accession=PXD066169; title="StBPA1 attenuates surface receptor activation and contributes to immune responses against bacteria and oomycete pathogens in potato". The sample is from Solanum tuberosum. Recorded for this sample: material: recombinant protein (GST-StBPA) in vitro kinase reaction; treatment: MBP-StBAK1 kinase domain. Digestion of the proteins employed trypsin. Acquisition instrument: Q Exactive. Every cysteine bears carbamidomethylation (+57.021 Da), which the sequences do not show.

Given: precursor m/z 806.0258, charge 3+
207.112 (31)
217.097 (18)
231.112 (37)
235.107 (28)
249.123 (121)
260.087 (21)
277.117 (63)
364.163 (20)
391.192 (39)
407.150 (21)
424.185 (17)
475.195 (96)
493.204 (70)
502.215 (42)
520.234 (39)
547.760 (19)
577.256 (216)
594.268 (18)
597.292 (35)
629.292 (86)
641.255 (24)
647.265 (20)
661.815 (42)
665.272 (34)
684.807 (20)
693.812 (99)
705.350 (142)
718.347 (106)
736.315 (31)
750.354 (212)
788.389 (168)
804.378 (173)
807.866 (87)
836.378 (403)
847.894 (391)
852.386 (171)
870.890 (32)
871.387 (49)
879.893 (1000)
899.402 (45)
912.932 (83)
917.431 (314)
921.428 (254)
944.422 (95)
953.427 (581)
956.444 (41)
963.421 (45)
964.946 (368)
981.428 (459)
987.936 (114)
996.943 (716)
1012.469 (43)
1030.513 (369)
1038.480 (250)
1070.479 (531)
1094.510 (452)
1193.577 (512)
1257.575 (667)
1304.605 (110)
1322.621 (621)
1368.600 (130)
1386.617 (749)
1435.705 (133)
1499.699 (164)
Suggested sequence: EFFSFSGDIEYLEM(ox)KGESER - confident
Modifications: oxidation on M14; Precursor mass error: -0.9 ppm; Bond coverage: 16 of 19; Order not shown by the fragments: E1-F2, S18-R20
Ion assignments: 207.112 is int(FS-CO) | 217.097 is int(FS-H2O) | 235.107 is int(FS) | 249.123 is a2 | 260.087 is int(SGD) | 277.117 is b2 | 391.192 is y3 | 424.185 is b3 | 493.204 is b4-H2O | 520.234 is y4 | 547.760 is y9++ | 577.256 is y5 | 597.292 is y10-CH4SO++ | 629.292 is y10++ | 661.815 is y11-CH4SO++ | 684.807 is y11-H2O++ | 693.812 is y11++ | 705.350 is y6 | 750.354 is y12++ | 788.389 is y7-CH4SO | 804.378 is y14-CH4SO++ | 807.866 is y13++ | 836.378 is y14++ | 847.894 is y15-CH4SO++ | 852.386 is y7 | 870.890 is y15-H2O++ | 871.387 is y15-NH3++ | 879.893 is y15++ | 917.431 is y8-CH4SO | 921.428 is y16-CH4SO++ | 944.422 is y16-H2O++ | 953.427 is y16++ | 963.421 is y8-H2O | 964.946 is y17-CH4SO++ | 981.428 is y8 | 987.936 is y17-H2O++ | 996.943 is y17++ | 1030.513 is y9-CH4SO | 1038.480 is y18-CH4SO++ | 1070.479 is y18++ | 1094.510 is y9 | 1193.577 is y10-CH4SO | 1257.575 is y10 | 1322.621 is y11-CH4SO | 1368.600 is y11-H2O | 1386.617 is y11 | 1435.705 is y12-CH4SO | 1499.699 is y12